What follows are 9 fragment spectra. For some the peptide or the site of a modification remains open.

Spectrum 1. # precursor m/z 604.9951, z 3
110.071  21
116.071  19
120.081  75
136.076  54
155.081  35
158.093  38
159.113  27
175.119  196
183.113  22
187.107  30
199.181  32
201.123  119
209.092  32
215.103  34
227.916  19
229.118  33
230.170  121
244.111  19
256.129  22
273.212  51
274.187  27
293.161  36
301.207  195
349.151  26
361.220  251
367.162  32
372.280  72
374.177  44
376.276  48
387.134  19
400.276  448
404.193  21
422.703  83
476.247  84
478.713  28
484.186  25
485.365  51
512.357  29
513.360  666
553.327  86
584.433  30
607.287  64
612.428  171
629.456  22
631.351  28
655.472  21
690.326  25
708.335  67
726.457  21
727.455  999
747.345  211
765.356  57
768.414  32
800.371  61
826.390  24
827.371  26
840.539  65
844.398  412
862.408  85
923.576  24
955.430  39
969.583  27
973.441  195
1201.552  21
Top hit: [TMT6plex]-AVLVDLEPGT[Dehydrated]MDSVR - 35% or anything else - 65%
Fragment annotation: PG internal = 155.081; y1-NH3 = 158.093; SV-CO internal = 159.113; y1 = 175.119; SV internal = 187.107; DL-CO internal = 201.123; VD internal = 215.103; DL internal = 229.118; whole tag = 230.170; a1 = 273.212; y2 = 274.187; b1 = 301.207; y3 = 361.220; EPGT[Dehydrated] internal = 367.162; a2 = 372.280; y7^2 = 374.177; GT[Dehydrated]MD internal = 387.134; b2 = 400.276; y8^2 = 422.703; y4 = 476.247; y9-NH3^2 = 478.713; PGT[Dehydrated]MD internal = 484.186; a3 = 485.365; b3 = 513.360; a4 = 584.433; y5 = 607.287; b4 = 612.428; y6 = 690.326; b5 = 727.455; y7 = 747.345; y8-H2O = 826.390; y8-NH3 = 827.371; b6 = 840.539; y8 = 844.398; y9-H2O = 955.430; b7 = 969.583; y9 = 973.441; y11 = 1201.552

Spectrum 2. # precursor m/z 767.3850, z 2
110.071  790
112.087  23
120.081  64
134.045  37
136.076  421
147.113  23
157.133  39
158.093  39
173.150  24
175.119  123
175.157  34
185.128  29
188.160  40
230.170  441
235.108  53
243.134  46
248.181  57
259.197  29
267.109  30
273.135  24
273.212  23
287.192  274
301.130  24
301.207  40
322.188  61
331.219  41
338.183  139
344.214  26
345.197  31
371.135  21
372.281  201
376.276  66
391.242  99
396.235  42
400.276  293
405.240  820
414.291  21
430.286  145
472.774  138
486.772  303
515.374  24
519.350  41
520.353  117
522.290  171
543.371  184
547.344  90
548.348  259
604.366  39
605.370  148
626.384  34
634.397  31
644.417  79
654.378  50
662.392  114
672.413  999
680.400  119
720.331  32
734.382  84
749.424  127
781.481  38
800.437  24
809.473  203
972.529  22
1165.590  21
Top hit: [TMT6plex]-TVLEHYALEDD - 99%
Elemental formula: C65[13C]4H105N14[15N]O24
Backbone bonds with an ion: 8 of 10
Fragment annotation: Imm-H = 110.071; y1 = 134.045; Imm-Y = 136.076; AL-CO internal = 157.133; AL internal = 185.128; whole tag = 230.170; YA internal = 235.108; LE internal = 243.134; EH internal = 267.109; HY-CO internal = 273.135; HY internal = 301.130; b1 = 331.219; b5-H2O^2 = 396.235; b5^2 = 405.240; b2 = 430.286; b6^2 = 486.772; a3 = 515.374; b7^2 = 522.290; b3 = 543.371; a4 = 644.417; b4 = 672.413; a5 = 781.481; b5 = 809.473; b6 = 972.529

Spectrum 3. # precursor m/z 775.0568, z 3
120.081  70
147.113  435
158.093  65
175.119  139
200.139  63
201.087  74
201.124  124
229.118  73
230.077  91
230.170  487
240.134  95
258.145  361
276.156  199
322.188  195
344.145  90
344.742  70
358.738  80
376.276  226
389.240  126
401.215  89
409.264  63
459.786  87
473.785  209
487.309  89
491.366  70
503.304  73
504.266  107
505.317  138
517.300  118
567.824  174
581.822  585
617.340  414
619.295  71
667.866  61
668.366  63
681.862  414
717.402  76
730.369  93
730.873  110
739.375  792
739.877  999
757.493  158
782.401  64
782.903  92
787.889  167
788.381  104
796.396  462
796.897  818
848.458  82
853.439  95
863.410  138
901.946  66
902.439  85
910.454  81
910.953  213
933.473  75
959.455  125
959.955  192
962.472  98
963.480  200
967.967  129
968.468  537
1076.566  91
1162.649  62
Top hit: K[TMT6plex]ETESEAEDNLDDLEK[TMT6plex] - 75% or anything else - 25%
Fragment annotation: whole tag = 230.170; y1 = 376.276; b2 = 487.309; y2 = 505.317; b4 = 717.402; y5 = 848.458; b6 = 933.473

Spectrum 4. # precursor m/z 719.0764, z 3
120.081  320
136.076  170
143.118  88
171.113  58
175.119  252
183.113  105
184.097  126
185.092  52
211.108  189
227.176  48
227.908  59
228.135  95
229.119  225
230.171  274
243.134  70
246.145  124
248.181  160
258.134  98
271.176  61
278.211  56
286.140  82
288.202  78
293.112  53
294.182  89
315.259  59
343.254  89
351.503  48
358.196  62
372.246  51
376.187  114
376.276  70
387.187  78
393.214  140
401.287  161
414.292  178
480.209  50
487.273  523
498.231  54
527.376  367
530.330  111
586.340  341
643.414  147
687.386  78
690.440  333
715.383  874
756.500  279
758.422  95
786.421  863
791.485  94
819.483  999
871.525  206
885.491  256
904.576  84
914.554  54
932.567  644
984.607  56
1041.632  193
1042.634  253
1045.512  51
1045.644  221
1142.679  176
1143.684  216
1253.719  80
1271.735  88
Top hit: [TMT6plex]-AADVEAVQTGLDLLEILR - 99%
Elemental formula: C92[13C]4H164N23[15N]O31
Backbone bonds with an ion: 16 of 17
Fragment annotation: AV-CO internal = 143.118; AV internal = 171.113; y1 = 175.119; VE-H2O internal = 211.108; LL internal = 227.176; VQ internal = 228.135; VE internal = 229.119; whole tag = 230.171; LE internal = 243.134; y2-NH3 = 271.176; ADV internal = 286.140; y2 = 288.202; b2 = 372.246; TGLD internal = 387.187; y3 = 401.287; b3 = 487.273; y4 = 530.330; b4 = 586.340; y5 = 643.414; a5 = 687.386; b5 = 715.383; y6 = 756.500; a6 = 758.422; b6 = 786.421; y7 = 871.525; b7 = 885.491; y8 = 984.607; y9 = 1041.632; y10 = 1142.679; y10 M+1 = 1143.684; y11-NH3 = 1253.719

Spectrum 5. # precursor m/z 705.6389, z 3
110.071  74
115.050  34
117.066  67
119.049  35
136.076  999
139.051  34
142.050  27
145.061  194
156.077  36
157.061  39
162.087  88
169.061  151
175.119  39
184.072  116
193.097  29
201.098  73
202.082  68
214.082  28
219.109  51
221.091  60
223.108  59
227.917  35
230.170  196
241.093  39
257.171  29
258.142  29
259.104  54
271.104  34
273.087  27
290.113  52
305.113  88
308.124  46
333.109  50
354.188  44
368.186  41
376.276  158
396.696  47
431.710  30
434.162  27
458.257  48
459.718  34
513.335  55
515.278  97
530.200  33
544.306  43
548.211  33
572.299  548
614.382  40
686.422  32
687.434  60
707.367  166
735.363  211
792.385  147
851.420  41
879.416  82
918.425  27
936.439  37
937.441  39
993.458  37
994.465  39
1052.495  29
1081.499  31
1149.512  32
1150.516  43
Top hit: [TMT6plex]-GGGGGGYGSGGSSYGSGGGSYGSG - 90%
Elemental formula: C83[13C]4H124N25[15N]O36
Backbone bonds with an ion: 8 of 23
Fragment annotation: GG internal = 115.050; Imm-Y = 136.076; y2-H2O = 145.061; GY-CO internal = 193.097; y3-H2O = 202.082; GY internal = 221.091; whole tag = 230.170; GSGG internal = 259.104; YGS-H2O internal = 290.113; YGS internal = 308.124; b4 = 458.257; b5 = 515.278; a6 = 544.306; b6 = 572.299; a7 = 707.367; b7 = 735.363; b8 = 792.385; a9 = 851.420; b9 = 879.416; b10-H2O = 918.425; b10 = 936.439; b10 M+1 = 937.441; b11 = 993.458; b11 M+1 = 994.465; b13-H2O = 1149.512; b13-H2O M+1 = 1150.516

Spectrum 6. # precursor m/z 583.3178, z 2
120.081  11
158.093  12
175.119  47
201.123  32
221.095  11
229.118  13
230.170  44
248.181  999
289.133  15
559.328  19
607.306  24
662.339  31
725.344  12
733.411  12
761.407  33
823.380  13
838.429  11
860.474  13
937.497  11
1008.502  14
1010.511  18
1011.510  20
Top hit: [TMT6plex]-LTDCVVMR - 90%
Elemental formula: C46[13C]4H89N12[15N]O14S2
Backbone bonds with an ion: 6 of 7
Fragment annotation: y1-NH3 = 158.093; y1 = 175.119; whole tag = 230.170; y2-NH3 = 289.133; b3 = 559.328; y5 = 607.306; b4 = 662.339; a5 = 733.411; b5 = 761.407; y7 = 823.380; b6 = 860.474

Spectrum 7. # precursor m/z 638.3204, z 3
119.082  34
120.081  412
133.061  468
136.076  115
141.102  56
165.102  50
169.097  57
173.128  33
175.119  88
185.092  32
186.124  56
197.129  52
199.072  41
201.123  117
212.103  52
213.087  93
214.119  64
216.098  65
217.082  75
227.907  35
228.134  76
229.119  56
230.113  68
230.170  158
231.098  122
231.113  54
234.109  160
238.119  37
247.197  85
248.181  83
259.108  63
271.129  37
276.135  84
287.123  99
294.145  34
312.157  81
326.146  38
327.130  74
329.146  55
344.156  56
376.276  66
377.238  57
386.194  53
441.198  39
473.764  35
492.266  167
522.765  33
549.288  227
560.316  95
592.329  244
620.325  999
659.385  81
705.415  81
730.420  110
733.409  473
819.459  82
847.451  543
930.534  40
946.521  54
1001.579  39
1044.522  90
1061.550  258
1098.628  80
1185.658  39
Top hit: [TMT6plex]-FDGALNVDLTEFQTN - 99%
Elemental formula: C82[13C]4H130N19[15N]O29
Backbone bonds with an ion: 10 of 14
Fragment annotation: Imm-F = 120.081; y1 = 133.061; NV-CO internal = 186.124; DL-CO internal = 201.123; QT-H2O internal = 212.103; TE-H2O internal = 213.087; NV internal = 214.119; y2-H2O = 216.098; y2-NH3 = 217.082; LN internal = 228.134; DL internal = 229.119; QT internal = 230.113; whole tag = 230.170; TE internal = 231.098; y2 = 234.109; FQ internal = 276.135; NVD internal = 329.146; y3-H2O = 344.156; b1 = 377.238; b2 = 492.266; b3 = 549.288; a4 = 592.329; b4 = 620.325; a5 = 705.415; b5 = 733.409; a6 = 819.459; b6 = 847.451; b7 = 946.521; b8-NH3 = 1044.522; b8 = 1061.550

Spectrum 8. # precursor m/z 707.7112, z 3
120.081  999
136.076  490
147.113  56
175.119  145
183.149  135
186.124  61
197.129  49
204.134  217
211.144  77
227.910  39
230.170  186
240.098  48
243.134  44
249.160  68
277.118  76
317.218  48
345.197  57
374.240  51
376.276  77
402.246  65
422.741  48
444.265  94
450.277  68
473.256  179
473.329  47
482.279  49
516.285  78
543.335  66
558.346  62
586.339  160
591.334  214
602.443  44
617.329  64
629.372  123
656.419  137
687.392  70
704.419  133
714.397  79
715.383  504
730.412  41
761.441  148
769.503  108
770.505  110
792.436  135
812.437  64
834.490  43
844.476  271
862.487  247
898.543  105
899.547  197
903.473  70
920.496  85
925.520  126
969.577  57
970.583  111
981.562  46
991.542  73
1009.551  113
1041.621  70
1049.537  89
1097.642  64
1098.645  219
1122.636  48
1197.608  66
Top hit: [TMT6plex]-Q[Deamidated]NLEPLFEQYINNLR - 55% or [TMT6plex]-QN[Deamidated]LEPLFEQYINNLR - 45%
These differ only in where the modification sits.
Fragment annotation, taking the likeliest candidate: Imm-F = 120.081; Imm-Y = 136.076; y1 = 175.119; PL-CO internal = 183.149; PL internal = 211.144; whole tag = 230.170; LE internal = 243.134; FE internal = 277.118; y3 = 402.246; b2 = 473.256; y4 = 516.285; a3 = 558.346; b3 = 586.339; y5 = 629.372; a4 = 687.392; b4 = 715.383; y6 = 792.436; b5 = 812.437; y7-NH3 = 903.473; y7 = 920.496; b6 = 925.520; y8 = 1049.537

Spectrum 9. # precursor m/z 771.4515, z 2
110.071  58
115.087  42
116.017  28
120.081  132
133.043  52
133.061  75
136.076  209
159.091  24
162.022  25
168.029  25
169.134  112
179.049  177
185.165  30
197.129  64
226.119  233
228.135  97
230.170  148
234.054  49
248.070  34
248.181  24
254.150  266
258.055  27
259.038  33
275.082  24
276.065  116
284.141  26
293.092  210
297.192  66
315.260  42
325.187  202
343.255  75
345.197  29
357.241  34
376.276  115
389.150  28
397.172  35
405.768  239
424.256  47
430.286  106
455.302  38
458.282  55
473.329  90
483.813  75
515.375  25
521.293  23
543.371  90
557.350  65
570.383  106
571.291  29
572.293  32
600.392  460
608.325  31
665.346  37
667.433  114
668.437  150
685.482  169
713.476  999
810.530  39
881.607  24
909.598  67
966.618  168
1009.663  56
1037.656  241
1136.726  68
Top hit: [TMT6plex]-ISLGLPVGAVINC[Carbamidomethyl] - 99%
Elemental formula: C66[13C]4H121N16[15N]O19S
Backbone bonds with an ion: 12 of 12
Fragment annotation: Imm-C(cam) = 133.043; PV-CO internal = 169.134; y1 = 179.049; PV internal = 197.129; IN internal = 228.135; whole tag = 230.170; PVG internal = 254.150; y2-H2O = 275.082; y2-NH3 = 276.065; y2 = 293.092; a1 = 315.260; PVGA internal = 325.187; b1 = 343.255; y3-NH3 = 389.150; PVGAV internal = 424.256; b2 = 430.286; a3 = 515.375; b3 = 543.371; b4 = 600.392; a5 = 685.482; b5 = 713.476; b6 = 810.530; a7 = 881.607; b7 = 909.598; b8 = 966.618; a9 = 1009.663; b9 = 1037.656; b10 = 1136.726

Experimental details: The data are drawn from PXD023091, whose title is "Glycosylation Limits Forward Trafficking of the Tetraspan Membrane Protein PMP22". Source organism: Homo sapiens. The sample: strain: HEK293; material: cell lysate; treatment: anti-myc co-immunoprecipitation (PMP22 bait); extract: anti-myc immunoprecipitate; method: TMT 6-plex, MudPIT LC-MS/MS. Protease for the digest: trypsin. Tandem mass spectra were obtained by HCD.